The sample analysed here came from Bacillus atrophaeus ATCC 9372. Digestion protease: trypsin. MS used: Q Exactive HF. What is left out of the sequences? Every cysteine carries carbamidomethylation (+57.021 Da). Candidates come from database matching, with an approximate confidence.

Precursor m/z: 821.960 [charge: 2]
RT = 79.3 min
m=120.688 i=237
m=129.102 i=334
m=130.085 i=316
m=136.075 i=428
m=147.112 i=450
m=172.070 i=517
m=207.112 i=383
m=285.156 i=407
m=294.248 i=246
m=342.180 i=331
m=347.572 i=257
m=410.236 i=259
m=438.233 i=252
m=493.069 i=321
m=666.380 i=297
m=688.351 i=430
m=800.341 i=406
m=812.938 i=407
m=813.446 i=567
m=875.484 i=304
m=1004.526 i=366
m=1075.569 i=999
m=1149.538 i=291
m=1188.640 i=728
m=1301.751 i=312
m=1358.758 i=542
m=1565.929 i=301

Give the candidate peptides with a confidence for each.
- NGLGLIAEDRIVGTSK | 0.99

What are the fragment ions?
147.112 y(1) +K, 875.484 y(8), 1004.526 y(9) +E, 1075.569 y(10) +A, 1188.640 y(11) +I, 1301.751 y(12) +L, 1358.758 y(13) +G, 172.070 b(2) +NG, 285.156 b(3) +L, 342.180 b(4) +G, 129.102 y(1)-H2O, 130.085 y(1)-NH3, 438.233 b(5)-NH3, 813.446 parent-NH3^2+

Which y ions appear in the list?
y1, y8, y9, y10, y11, y12 and y13.

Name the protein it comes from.
Signal peptidase I (BATR1942_04970, A0ABM5LVM0), residues 165 to 180.